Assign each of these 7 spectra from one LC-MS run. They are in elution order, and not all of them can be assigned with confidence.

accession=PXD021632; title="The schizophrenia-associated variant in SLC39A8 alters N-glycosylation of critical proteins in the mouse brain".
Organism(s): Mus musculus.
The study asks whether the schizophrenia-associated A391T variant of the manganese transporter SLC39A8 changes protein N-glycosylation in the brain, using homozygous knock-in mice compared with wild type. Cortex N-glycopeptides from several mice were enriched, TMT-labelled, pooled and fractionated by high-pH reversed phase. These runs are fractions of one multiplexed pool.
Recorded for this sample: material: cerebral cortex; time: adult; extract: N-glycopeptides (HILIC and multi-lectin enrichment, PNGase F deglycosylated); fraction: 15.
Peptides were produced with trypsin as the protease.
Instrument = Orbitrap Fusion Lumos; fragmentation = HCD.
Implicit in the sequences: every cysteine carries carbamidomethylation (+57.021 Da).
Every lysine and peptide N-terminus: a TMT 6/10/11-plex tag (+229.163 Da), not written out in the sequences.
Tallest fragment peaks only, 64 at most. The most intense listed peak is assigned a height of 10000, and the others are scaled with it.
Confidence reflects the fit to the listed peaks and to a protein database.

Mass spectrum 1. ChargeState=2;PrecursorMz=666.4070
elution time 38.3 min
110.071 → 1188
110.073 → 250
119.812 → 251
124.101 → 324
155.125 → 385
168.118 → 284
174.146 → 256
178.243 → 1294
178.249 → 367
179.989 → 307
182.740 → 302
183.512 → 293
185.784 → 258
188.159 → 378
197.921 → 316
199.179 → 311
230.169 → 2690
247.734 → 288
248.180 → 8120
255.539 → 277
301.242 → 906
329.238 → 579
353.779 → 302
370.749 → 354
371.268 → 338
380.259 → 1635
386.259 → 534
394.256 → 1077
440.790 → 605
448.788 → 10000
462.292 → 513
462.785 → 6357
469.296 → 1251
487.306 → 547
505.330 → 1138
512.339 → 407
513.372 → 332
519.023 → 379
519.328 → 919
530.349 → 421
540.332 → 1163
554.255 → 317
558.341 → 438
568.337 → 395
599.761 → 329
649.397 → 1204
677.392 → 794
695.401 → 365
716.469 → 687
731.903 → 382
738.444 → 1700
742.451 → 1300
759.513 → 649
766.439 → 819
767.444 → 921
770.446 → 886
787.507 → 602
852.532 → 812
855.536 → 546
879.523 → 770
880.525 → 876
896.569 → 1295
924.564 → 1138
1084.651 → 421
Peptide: unknown

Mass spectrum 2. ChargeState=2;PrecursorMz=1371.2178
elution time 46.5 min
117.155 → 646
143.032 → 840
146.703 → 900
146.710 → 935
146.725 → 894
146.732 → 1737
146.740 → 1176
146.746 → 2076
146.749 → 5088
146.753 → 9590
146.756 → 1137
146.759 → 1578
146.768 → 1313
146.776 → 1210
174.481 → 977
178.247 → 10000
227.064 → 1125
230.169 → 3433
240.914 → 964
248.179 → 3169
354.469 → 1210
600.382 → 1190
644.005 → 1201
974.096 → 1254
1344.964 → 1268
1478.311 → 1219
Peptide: none found

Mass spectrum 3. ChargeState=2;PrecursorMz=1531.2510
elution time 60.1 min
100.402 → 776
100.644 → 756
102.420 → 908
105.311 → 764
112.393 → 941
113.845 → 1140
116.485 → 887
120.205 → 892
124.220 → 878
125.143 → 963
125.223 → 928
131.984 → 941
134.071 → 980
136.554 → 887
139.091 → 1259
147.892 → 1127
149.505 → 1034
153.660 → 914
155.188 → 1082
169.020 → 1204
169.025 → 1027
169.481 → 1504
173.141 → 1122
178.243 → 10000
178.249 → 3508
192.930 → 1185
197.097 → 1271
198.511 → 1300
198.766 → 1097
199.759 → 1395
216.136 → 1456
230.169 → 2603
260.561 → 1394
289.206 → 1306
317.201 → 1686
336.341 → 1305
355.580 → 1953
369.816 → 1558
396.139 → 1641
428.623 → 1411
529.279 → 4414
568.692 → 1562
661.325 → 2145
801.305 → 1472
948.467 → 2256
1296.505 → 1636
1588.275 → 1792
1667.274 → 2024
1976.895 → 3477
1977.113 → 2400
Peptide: unassigned

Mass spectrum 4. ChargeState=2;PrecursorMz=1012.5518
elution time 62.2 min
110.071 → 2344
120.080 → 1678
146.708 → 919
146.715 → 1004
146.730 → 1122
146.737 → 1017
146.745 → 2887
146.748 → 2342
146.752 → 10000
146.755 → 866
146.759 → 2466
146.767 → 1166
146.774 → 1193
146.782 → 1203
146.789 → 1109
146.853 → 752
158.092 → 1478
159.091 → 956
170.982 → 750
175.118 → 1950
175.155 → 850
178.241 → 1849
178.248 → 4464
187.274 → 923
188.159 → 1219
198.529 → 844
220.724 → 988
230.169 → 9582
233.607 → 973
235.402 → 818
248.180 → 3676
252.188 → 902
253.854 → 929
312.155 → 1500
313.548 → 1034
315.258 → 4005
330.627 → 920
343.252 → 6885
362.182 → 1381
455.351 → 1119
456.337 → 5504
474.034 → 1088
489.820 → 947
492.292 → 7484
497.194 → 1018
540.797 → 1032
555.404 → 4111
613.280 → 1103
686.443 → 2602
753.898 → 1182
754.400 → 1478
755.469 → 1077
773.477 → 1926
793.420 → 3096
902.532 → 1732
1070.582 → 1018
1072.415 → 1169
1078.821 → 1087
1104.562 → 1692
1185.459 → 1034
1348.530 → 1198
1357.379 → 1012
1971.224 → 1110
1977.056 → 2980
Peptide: IIVMSFPVDSVDIGFR
Assignment confidence: almost certain
Other contenders: none found
Labelled peaks: 120.080 imm F | 158.092 y1-17 | 175.118 y1 | 230.169 tag ion | 312.155 PVD internal | 315.258 a1 | 343.252 b1 | 362.182 y3-17 | 456.337 b2 | 492.292 y4 | 555.404 b3 | 613.280 PVDSVD internal | 686.443 b4 | 755.469 b5-18 | 773.477 b5 | 793.420 y7 | 902.532 b6-18 | 1104.562 y10

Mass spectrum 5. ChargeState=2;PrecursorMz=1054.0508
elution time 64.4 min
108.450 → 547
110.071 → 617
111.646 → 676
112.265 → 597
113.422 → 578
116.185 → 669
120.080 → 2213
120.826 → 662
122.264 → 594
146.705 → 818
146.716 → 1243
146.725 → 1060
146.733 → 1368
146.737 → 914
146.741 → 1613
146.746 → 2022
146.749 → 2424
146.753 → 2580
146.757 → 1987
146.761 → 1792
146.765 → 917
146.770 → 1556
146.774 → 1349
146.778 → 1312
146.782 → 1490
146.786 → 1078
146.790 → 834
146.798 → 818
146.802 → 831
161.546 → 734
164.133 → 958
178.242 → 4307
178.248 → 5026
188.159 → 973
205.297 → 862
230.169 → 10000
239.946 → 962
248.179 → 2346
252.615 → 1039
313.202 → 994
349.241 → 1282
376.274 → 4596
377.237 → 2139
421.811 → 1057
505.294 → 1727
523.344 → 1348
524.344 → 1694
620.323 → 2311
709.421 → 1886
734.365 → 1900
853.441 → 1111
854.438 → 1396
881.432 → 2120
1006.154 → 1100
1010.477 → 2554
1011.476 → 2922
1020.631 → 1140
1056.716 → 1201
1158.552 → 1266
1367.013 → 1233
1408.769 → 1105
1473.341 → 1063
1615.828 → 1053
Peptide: FQDNFEFIQWFK
Assignment confidence: almost certain
Other contenders: none found
Labelled peaks: 120.080 imm F | 230.169 tag ion | 349.241 a1 | 376.274 y1 | 377.237 b1 | 505.294 b2 | 523.344 y2 | 620.323 b3 | 709.421 y3 | 734.365 b4 | 853.441 a5 | 881.432 b5 | 1010.477 b6 | 1011.476 b6 iso1

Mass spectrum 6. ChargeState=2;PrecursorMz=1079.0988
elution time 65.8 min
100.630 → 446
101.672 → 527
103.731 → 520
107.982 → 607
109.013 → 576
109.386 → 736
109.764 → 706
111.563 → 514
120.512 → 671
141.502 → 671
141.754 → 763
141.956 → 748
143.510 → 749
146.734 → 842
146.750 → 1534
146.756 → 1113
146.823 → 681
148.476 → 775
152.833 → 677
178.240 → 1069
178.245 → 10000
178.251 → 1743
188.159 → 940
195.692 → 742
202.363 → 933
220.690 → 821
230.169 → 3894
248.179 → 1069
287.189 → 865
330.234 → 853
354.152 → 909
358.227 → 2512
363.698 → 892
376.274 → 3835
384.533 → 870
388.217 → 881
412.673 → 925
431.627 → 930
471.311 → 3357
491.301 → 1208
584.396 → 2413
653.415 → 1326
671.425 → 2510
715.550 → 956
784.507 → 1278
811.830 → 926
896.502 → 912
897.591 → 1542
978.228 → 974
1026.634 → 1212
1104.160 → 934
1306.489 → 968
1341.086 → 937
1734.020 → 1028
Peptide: GALLSLIEYYQWDK
Assignment confidence: almost certain
Other contenders: none found
Labelled peaks: 230.169 tag ion | 287.189 b1 | 330.234 a2 | 358.227 b2 | 376.274 y1 | 471.311 b3 | 491.301 y2 | 584.396 b4 | 653.415 b5-18 | 671.425 b5 | 784.507 b6 | 897.591 b7 | 1026.634 b8

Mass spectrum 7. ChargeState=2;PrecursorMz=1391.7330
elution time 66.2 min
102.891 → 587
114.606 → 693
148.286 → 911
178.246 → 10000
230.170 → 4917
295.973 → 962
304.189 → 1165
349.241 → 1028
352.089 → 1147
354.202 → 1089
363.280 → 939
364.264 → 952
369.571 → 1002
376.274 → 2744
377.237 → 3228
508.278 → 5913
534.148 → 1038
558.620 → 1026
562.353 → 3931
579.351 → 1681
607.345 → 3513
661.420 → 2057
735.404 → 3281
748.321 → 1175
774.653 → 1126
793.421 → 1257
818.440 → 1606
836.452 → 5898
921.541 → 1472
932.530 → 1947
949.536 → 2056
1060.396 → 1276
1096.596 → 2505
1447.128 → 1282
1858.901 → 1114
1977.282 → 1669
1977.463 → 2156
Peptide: FMVQTIFAPPNISDMEAVWK
Assignment confidence: almost certain
Other contenders: none found
Labelled peaks: 230.170 tag ion | 349.241 a1 | 376.274 y1 | 377.237 b1 | 508.278 b2 | 562.353 y2 | 579.351 a3 | 607.345 b3 | 661.420 y3 | 735.404 b4 | 818.440 b5-18 | 836.452 b5 | 921.541 a6 | 949.536 b6 | 1096.596 b7